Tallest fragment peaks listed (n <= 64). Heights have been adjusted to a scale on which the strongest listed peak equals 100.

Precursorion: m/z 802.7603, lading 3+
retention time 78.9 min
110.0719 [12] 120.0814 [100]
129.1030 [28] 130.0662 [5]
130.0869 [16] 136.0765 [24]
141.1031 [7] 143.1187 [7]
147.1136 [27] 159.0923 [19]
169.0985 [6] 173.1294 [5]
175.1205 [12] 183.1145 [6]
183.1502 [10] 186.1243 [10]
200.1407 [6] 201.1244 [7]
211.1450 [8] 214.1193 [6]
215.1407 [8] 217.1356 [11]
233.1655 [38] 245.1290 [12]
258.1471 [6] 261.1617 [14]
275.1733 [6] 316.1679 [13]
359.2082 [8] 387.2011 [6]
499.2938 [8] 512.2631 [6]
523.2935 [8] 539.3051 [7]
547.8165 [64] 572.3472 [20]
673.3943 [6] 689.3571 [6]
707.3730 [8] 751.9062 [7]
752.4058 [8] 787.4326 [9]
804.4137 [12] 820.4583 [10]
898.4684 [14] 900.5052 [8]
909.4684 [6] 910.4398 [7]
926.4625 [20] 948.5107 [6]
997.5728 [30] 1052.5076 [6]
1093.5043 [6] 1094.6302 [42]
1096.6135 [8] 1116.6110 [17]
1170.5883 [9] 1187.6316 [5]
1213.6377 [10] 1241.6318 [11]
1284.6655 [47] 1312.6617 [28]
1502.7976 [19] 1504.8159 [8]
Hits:
- FLDTNLSIPFAAPPLNTPSLQK, carrying a sodium ion in place of a proton (+21.982 Da) at an undetermined site (highly likely)
Ion assignments: {"imm F": 120.0814, "y1-H2O": 129.1030, "y1-NH3": 130.0869, "AP-CO internal": 141.1031, "y1": 147.1136, "AP internal": 169.0985, "LS-CO internal": 173.1294, "LS-H2O internal": 183.1145, "IP-CO internal": 183.1502, "LS internal": 201.1244, "IP internal": 211.1450, "PF-CO internal": 217.1356, "a2": 233.1655, "PF internal": 245.1290, "y2-NH3": 258.1471, "b2": 261.1617, "y2": 275.1733, "PFA internal": 316.1679, "y9²⁺": 499.2938, "PPLNT internal": 523.2935, "y10-NH3²⁺": 539.3051, "y10²⁺": 547.8165, "y5": 572.3472, "y6": 673.3943, "y7": 787.4326, "a8": 898.4684, "b8": 926.4625, "y9": 997.5728, "y10": 1094.6302, "b10": 1170.5883, "a11": 1213.6377, "b11": 1241.6318, "a12": 1284.6655, "b12": 1312.6617}

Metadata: Protein digestion was performed with trypsin. Fragmentation type: HCD.